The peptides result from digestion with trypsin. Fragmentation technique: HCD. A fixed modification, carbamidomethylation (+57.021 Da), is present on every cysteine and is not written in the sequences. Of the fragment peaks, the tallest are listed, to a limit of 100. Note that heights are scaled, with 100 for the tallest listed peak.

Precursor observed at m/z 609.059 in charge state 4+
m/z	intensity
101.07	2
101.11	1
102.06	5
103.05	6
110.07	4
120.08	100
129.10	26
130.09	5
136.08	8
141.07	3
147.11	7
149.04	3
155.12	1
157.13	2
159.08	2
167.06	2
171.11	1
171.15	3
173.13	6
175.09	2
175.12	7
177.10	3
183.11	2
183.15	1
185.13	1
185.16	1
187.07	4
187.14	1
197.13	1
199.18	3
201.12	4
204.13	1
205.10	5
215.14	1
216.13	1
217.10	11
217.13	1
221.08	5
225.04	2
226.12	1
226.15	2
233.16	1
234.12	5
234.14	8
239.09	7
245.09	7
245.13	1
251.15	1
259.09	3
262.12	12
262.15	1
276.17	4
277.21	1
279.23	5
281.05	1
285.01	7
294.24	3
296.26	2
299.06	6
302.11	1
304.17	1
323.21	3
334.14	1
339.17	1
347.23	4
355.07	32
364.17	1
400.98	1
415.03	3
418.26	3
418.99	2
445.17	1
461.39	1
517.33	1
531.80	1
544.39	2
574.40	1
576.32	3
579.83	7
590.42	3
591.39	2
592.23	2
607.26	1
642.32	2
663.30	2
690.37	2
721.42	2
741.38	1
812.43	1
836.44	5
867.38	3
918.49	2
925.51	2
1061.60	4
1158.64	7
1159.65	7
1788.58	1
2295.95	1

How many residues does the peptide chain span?
Residue count: 21.

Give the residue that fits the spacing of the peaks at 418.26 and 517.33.
Spacing 99.07 -> valine (V), residue mass 99.07.

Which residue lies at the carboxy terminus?
The residue is lysine (K).

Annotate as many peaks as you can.
Imm-K (101.11); Imm-E (102.06); Imm-F (120.08); y1-H2O (129.10); y1-NH3 (130.09); y1 (147.11); internal AL-CO (157.13); internal GE-CO (159.08); internal VA (171.11); internal FG-CO (177.10); internal AL (185.13); internal GE (187.07); y4-NH3++ (201.12); internal FG (205.10); y2-H2O (216.13); internal FP-CO (217.13); internal PK (226.15); a2 (234.12); y2 (234.14); b2-NH3 (245.09); internal FP (245.13); internal EE (259.09); b2 (262.12); internal FK (276.17); internal GFV (304.17); internal PPK (323.21); internal FGE (334.14); y3 (347.23); y4 (418.26); y5 (517.33); y11++ (579.83); internal PPKDGF (642.32); y7 (721.42); y8 (836.44); y10 (1061.60); y11 (1158.64); y11 M+1 (1159.65)

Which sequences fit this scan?
FNFGEEEFKFPPKDGFVALSK
Certainty: 99%

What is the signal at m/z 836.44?
The peak at m/z 836.44 belongs to y8, i.e. the last 8 residues (DGFVALSK), charge 1+.

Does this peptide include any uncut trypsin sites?
2 altogether: after K9 and K13.

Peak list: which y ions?
y1, y2, y3, y4, y5, y7, y8, y10 and y11.

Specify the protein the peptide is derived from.
ATP-dependent RNA helicase DDX1 (DDX1, Q92499), residues 240 to 260.